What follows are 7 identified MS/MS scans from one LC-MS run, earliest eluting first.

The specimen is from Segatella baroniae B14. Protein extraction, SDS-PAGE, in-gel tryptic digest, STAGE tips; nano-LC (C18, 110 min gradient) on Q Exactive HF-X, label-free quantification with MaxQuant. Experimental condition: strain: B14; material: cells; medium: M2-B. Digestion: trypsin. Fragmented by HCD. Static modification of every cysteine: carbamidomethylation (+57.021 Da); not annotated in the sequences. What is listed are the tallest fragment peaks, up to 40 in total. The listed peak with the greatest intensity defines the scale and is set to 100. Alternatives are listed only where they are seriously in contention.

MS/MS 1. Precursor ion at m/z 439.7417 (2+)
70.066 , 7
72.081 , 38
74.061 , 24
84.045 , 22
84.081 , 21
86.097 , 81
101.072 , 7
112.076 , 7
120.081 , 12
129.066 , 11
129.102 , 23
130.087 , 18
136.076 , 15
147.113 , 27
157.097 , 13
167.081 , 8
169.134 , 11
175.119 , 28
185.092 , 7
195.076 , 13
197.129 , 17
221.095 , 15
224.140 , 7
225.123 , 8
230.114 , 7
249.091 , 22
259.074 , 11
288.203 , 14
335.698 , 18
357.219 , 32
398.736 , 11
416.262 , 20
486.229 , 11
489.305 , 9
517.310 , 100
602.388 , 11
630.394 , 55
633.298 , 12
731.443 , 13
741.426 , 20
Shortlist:
  M[Oxidation]TITQIR | 0.99
Monoisotopic mass: 877.4691 Da
Intensity explained: 55%
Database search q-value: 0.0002
Labelled peaks: 74.061 = Imm-T, 84.045 = Imm-Q-NH3, 86.097 = Imm-L/I, 101.072 = Imm-Q, 175.119 = y1, 185.092 = b2-CH4SO, 221.095 = a2, 230.114 = internal-TQ, 249.091 = b2, 288.203 = y2, 357.219 = y6-H2O²⁺, 416.262 = y3, 517.310 = y4, 630.394 = y5, 731.443 = y6

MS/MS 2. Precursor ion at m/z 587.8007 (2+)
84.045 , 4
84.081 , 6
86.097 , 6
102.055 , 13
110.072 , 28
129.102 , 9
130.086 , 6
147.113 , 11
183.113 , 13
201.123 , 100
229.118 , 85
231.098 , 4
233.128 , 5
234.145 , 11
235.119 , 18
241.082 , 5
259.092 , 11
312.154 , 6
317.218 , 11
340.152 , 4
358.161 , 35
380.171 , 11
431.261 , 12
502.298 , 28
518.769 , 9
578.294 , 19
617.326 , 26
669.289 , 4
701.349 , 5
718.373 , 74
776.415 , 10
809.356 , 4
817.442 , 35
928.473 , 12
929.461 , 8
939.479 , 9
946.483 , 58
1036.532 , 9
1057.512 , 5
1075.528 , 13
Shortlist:
  VEEVTDANGLK | 0.99
Monoisotopic mass: 1173.5877 Da
Intensity explained: 79%
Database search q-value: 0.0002
Labelled peaks: 84.045 = Imm-E-H2O, 84.081 = Imm-K-NH3, 86.097 = Imm-L/I, 102.055 = Imm-E, 129.102 = y1-H2O, 130.086 = y1-NH3, 147.113 = y1, 201.123 = a2, 229.118 = b2, 231.098 = internal-EE-CO, 241.082 = internal-EE-H2O, 259.092 = internal-EE, 317.218 = y3, 340.152 = b3-H2O, 358.161 = b3, 431.261 = y4, 502.298 = y5, 617.326 = y6, 701.349 = y7-NH3, 718.373 = y7, 817.442 = y8, 928.473 = y9-H2O, 929.461 = y9-NH3, 946.483 = y9, 1057.512 = y10-H2O, 1075.528 = y10

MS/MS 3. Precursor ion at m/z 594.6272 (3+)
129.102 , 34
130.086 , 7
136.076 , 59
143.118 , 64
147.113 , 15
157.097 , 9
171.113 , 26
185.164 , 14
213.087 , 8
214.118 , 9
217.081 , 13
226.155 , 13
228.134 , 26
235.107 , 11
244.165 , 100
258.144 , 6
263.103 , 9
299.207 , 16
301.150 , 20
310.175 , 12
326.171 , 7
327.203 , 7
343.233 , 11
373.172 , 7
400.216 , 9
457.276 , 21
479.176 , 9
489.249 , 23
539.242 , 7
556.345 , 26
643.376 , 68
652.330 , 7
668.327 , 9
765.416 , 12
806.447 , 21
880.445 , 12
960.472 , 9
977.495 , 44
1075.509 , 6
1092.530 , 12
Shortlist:
  AVGVTDFDGNYSVNVPK | 0.99
Monoisotopic mass: 1780.8632 Da
Intensity explained: 86%
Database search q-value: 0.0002
Labelled peaks: 129.102 = y1-H2O, 130.086 = y1-NH3, 136.076 = Imm-Y, 143.118 = a2, 147.113 = y1, 157.097 = internal-VG, 171.113 = b2, 214.118 = internal-VN, 217.081 = internal-TD, 226.155 = y2-H2O, 228.134 = b3, 235.107 = internal-DF-CO, 244.165 = y2, 258.144 = internal-GVT, 263.103 = internal-DF, 299.207 = a4, 301.150 = internal-SVN, 327.203 = b4, 343.233 = y3, 373.172 = internal-GVTD, 400.216 = internal-SVNV, 457.276 = y4, 479.176 = internal-TDFD, 556.345 = y5, 643.376 = y6, 806.447 = y7, 960.472 = y9-NH3, 977.495 = y9, 1075.509 = y10-NH3, 1092.530 = y10
Apparently also in the isolation window: IVPDLINDYK [z=2] - 310.175 = y2, 539.242 = y4, 652.330 = y5, 765.416 = y6, 880.445 = y7

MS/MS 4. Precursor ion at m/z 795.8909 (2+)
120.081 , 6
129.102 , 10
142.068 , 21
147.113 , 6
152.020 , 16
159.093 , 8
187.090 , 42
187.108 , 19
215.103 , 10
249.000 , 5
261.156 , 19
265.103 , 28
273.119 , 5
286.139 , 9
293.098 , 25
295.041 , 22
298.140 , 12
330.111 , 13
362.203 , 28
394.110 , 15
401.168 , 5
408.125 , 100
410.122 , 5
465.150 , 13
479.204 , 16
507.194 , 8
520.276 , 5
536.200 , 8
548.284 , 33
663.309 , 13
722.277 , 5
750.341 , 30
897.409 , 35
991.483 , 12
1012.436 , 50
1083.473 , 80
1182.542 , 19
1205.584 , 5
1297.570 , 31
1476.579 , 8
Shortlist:
  SANLDVWDAVSNATK | 0.90
Monoisotopic mass: 1589.7686 Da
Intensity explained: 7%
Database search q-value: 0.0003
Labelled peaks: 129.102 = y1-H2O, 147.113 = y1, 159.093 = Imm-W, 273.119 = b3, 520.276 = y5, 991.483 = y9, 1205.584 = y11

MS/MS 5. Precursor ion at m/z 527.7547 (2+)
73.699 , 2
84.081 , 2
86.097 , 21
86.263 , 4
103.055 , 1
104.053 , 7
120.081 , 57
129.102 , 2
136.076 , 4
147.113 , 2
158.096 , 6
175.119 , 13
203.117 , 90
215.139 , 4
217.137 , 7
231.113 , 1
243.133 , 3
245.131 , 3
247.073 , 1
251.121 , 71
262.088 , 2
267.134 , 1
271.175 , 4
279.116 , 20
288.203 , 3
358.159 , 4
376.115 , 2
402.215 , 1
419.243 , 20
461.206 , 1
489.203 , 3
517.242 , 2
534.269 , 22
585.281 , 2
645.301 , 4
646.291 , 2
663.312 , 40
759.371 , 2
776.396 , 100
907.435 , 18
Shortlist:
  FMLEDMIR | 0.99
Monoisotopic mass: 1053.4987 Da
Intensity explained: 78%
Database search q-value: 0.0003
Labelled peaks: 86.097 = Imm-L/I, 104.053 = Imm-M, 120.081 = Imm-F, 175.119 = y1, 215.139 = internal-LE-CO, 217.137 = internal-ML-CO, 243.133 = internal-LE, 245.131 = internal-ML, 247.073 = internal-DM, 251.121 = a2, 271.175 = y2-NH3, 279.116 = b2, 288.203 = y2, 358.159 = internal-LED, 376.115 = internal-EDM, 402.215 = y3-NH3, 419.243 = y3, 489.203 = internal-MLED, 517.242 = y4-NH3, 534.269 = y4, 645.301 = y5-H2O, 646.291 = y5-NH3, 663.312 = y5, 759.371 = y6-NH3, 776.396 = y6, 907.435 = y7

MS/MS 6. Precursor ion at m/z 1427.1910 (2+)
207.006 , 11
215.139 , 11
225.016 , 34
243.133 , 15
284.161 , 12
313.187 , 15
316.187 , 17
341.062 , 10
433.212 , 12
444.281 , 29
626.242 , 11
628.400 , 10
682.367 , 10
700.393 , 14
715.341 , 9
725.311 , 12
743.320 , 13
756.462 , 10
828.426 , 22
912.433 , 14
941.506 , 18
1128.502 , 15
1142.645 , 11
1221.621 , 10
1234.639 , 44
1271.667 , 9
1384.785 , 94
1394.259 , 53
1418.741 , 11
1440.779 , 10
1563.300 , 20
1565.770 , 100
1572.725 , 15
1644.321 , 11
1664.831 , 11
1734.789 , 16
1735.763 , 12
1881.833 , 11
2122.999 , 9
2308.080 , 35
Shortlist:
  LSTMIPSDDQTVPNLLTDNYQNAFR | 0.90
Monoisotopic mass: 2852.3651 Da
Intensity explained: 25%
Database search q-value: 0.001
Labelled peaks: 284.161 = b3-H2O, 433.212 = b4, 912.433 = y7, 1128.502 = y9, 1565.770 = y13, 1664.831 = y14, 2308.080 = y20

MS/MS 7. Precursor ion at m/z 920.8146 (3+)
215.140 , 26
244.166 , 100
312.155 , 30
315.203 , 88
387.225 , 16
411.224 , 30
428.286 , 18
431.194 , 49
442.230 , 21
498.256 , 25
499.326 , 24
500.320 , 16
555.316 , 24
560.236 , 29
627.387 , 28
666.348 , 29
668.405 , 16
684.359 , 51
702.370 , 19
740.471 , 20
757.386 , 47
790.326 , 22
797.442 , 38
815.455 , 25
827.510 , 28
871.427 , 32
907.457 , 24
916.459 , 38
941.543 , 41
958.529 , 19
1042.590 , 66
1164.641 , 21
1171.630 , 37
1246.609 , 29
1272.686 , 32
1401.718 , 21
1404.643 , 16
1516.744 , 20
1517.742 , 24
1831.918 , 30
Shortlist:
  EISVSSVLLPAFDETETNSIQALAPK at M+1 | 0.90
Monoisotopic mass: 2758.4277 Da
Intensity explained: 77%
Labelled peaks: 215.140 = a2, 244.166 = y2, 312.155 = b3-H2O, 315.203 = y3, 387.225 = internal-ISVS, 411.224 = b4-H2O, 428.286 = y4, 431.194 = internal-PAFD, 498.256 = b5-H2O, 499.326 = y5, 560.236 = internal-PAFDE, 627.387 = y6, 684.359 = b7-H2O, 702.370 = b7, 740.471 = y7, 797.442 = b8-H2O, 815.455 = b8, 827.510 = y8, 907.457 = y17-H2O²⁺, 916.459 = y17²⁺, 941.543 = y9, 1042.590 = y10, 1171.630 = y11, 1272.686 = y12, 1401.718 = y13, 1516.744 = y14, 1517.742 = y14 13C, 1831.918 = y17